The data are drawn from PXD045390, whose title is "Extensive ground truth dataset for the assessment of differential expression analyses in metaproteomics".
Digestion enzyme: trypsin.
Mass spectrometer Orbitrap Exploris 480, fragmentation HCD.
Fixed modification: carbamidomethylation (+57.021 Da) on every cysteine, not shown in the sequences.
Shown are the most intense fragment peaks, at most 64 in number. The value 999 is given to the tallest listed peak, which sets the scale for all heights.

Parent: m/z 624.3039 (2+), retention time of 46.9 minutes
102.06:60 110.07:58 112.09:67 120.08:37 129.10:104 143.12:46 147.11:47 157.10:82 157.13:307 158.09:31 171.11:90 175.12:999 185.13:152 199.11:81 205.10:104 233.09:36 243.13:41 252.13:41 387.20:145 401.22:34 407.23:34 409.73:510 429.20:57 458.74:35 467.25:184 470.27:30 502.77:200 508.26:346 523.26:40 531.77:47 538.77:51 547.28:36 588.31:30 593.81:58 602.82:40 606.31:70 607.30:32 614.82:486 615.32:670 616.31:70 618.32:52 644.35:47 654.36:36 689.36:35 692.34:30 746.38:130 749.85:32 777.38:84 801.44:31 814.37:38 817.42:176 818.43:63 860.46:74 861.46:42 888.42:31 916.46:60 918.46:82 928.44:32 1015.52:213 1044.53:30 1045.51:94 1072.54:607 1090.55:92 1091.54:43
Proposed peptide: TMPTAGAATEAAR
Reliability: confident
PTMs: none; Monoisotopic mass: 1246.5976 Da; Precursor error: -3.5 ppm; Share of listed intensity explained: 31%; Bonds covered: 8 of 12; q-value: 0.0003
Peak labels:
175.12  y_1
547.28  y_5
618.32  y_6
689.36  y_7
746.38  y_8
817.42  y_9
918.46  y_10
1015.52  y_11
508.26  y_11^2+
233.09  b_2
158.09  y_1-NH3
205.10  a_2
102.06  immonium E
112.09  immonium R-NH3